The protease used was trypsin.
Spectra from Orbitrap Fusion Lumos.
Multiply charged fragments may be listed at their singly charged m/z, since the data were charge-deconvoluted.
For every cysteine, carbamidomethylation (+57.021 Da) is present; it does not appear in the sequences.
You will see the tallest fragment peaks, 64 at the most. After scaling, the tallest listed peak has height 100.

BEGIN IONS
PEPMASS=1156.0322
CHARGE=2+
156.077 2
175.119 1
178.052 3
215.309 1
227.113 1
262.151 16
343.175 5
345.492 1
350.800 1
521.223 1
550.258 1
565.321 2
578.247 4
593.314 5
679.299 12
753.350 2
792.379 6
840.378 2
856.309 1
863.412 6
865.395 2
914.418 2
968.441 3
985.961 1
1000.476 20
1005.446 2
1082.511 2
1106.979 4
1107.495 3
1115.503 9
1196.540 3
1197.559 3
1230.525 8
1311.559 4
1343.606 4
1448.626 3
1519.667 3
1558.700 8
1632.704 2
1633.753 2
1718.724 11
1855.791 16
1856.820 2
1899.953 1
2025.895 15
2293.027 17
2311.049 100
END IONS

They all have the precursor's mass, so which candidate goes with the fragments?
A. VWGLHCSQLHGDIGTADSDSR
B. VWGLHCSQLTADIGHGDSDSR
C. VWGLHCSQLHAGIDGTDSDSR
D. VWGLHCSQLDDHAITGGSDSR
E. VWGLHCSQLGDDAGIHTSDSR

Answer D: VWGLHCSQLDDHAITGGSDSR. Ion matches (b and y): 13 for A, 13 for B, 13 for C, 24 for D and 13 for E.

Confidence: 0.99
What each peak is: 175.119 y1, 262.151 y2, 343.175 b3, 521.223 y5, 565.321 a5, 578.247 y6, 593.314 b5, 679.299 y7, 753.350 b6, 792.379 y8, 840.378 b7, 863.412 y9, 968.441 b8, 1000.476 y10, 1115.503 y11, 1196.540 b10, 1230.525 y12, 1311.559 b11, 1343.606 y13, 1448.626 b12, 1519.667 b13, 1558.700 y15, 1718.724 y16, 1855.791 y17, 2025.895 y19, 2311.049 prec